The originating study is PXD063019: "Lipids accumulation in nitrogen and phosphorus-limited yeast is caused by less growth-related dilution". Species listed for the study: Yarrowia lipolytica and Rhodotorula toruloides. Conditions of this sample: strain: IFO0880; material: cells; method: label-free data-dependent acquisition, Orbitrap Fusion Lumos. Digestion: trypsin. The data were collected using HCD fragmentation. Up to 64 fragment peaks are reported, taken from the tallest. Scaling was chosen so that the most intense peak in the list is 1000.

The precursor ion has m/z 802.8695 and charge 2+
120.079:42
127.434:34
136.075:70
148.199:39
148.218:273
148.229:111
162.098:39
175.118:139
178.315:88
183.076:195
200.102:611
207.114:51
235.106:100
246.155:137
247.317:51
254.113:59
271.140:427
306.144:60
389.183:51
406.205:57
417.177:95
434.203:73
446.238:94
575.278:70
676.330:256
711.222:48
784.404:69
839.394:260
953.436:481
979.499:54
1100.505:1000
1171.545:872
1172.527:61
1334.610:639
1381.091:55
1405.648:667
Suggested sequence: AQAYAFNYTEAEAR
Match confidence: very high, 99%
Could also be: n/a
Modified residues: none; Calculated monoisotopic mass: 1603.7267 Da; Precursor mass error: -1.4 ppm; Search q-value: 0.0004; Residues whose order the peaks leave open: A1-Q2, A11-E12
Peak assignments:
120.079 immonium F
136.075 immonium Y
175.118 y1+
183.076 b2-NH3+
200.102 b2+
246.155 y2+
254.113 b3-NH3+
271.140 b3+
306.144 internal AYA
417.177 b4-NH3+
434.203 b4+
446.238 y4+
575.278 y5+
676.330 y6+
839.394 y7+
953.436 y8+
1100.505 y9+
1171.545 y10+
1334.610 y11+
1405.648 y12+